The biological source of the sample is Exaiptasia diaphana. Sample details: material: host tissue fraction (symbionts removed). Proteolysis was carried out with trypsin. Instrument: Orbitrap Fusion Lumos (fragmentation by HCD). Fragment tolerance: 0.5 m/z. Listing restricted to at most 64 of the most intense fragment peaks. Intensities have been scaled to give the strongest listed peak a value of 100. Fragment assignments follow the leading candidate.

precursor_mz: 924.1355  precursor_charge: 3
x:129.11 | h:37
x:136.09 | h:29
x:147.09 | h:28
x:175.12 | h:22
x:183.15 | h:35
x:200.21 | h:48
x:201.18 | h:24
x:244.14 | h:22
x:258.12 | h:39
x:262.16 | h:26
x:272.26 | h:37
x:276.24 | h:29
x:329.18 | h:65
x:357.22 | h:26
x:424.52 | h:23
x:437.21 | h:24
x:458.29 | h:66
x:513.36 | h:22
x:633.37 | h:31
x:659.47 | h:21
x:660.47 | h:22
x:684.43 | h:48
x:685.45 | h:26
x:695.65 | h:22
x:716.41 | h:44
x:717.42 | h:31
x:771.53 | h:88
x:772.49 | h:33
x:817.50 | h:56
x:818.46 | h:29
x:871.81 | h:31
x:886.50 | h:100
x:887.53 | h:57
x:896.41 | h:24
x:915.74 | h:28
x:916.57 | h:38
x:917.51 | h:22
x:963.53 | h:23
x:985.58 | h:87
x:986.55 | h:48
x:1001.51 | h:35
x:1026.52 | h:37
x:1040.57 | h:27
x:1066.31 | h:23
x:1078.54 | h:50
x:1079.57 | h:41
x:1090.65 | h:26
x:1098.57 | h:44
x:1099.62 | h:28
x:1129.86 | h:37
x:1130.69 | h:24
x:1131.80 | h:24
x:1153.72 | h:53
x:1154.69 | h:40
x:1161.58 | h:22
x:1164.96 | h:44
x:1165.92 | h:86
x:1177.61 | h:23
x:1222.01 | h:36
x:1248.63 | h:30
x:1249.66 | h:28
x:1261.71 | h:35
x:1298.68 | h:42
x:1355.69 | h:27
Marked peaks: [(175.12, "y1"), (272.26, "y2"), (684.43, "y7"), (771.53, "y8"), (886.50, "y9"), (985.58, "y10"), (1098.57, "y11"), (1261.71, "y12"), (1001.51, "y18²⁺"), (1129.86, "y20²⁺"), (1164.96, "y21²⁺"), (1222.01, "y22²⁺"), (200.21, "b2"), (329.18, "b3"), (513.36, "b5"), (1040.57, "b9"), (1153.72, "b10"), (1298.68, "b24²⁺"), (183.15, "b2-NH3"), (136.09, "imm. Y"), (685.45, "y7 iso1"), (772.49, "y8 iso1"), (887.53, "y9 iso1"), (986.55, "y10 iso1"), (1099.62, "y11 iso1"), (1154.69, "b10 iso1")]
Candidates, best first:
- AQEIAQENRLPC[Carbamidomethyl]VYLVDSGGANLPR 99%
PTMs: carbamidomethylation on C12 | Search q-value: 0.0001 | Species: Exaiptasia diaphana | Neutral mass: 2769.385 Da | Residues whose order the peaks leave open: A1-Q2, Q6-E7, N8-R9, P11-V13, G19-L23